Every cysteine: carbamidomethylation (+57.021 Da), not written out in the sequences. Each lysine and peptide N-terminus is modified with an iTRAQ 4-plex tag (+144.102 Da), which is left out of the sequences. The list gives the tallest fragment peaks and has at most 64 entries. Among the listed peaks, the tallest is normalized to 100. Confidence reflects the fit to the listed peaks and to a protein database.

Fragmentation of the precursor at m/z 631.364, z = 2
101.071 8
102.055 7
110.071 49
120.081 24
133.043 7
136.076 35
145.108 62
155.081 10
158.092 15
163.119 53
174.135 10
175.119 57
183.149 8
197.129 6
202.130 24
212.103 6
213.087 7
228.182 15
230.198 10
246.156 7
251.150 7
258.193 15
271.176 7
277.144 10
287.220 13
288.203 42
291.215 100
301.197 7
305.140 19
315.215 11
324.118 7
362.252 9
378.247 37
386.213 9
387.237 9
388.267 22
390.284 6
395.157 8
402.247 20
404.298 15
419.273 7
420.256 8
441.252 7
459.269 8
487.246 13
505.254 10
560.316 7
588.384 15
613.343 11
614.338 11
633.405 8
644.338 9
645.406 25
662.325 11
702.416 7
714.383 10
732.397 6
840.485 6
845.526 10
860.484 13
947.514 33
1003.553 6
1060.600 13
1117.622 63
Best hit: GLSGTATLELR
Confidence: confident
Formula: C51[13C]3H96N15[15N]O18
Share of listed intensity explained: 33%
Bond coverage: 8 of 10
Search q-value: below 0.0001
Measured neutral mass: 1260.713 Da
Order not shown by the fragments: A6-T7, L8-E9
Annotated peaks:
- E immonium, 102.06
- cleaved tag, 145.11
- y1-NH3, 158.09
- a1, 174.14
- y1, 175.12
- b1, 202.13
- y2-NH3, 271.18
- a2, 287.22
- y2, 288.20
- b2, 315.22
- b3, 402.25
- b4, 459.27
- b5, 560.32
- b6-H2O, 613.34
- y6, 702.42
- b7, 732.40
- y8, 860.48
- y9, 947.51
- y10, 1060.60

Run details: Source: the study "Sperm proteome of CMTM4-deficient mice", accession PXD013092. The material is from Mus musculus. Experimental condition: material: sperm; itraq mix: Cmtm4 knockout and wild type. The proteins had been digested by trypsin. Instrument of acquisition: Q Exactive.